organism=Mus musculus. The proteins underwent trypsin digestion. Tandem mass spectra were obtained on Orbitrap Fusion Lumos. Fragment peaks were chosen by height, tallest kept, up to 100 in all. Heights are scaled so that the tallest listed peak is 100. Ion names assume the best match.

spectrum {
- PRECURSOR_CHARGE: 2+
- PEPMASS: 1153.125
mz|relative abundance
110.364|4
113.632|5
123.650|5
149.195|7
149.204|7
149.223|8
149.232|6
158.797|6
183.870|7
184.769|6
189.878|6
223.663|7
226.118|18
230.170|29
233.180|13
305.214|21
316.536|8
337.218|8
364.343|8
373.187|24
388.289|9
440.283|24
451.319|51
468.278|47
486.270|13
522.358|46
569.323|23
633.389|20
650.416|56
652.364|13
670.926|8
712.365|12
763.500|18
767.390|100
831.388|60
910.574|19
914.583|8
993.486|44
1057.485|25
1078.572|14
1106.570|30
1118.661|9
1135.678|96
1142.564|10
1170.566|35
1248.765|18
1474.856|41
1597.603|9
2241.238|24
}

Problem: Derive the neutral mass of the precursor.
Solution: 2304.235 Da, found by subtracting 1.00728 from the m/z and multiplying the difference by 2.

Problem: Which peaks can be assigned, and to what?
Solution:
226.118: PQ internal
305.214: intact tag
373.187: PQF internal
440.283: a1
451.319: y1
468.278: b1
486.270: LPQF internal
522.358: y2
569.323: b2
633.389: y3-NH3
650.416: y3
652.364: b3-CH4SO
712.365: PELPQF internal
763.500: y4
767.390: b4-CH4SO
831.388: b4
910.574: y5
993.486: b6-CH4SO
1057.485: b6
1106.570: b7-CH4SO
1118.661: y7-NH3
1135.678: y7
1142.564: a7
1170.566: b7
1248.765: y8
1474.856: y10

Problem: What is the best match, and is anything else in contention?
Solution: [TMTpro]-YTM[Oxidation]DPELPQFIQAK[TMTpro] [near certain]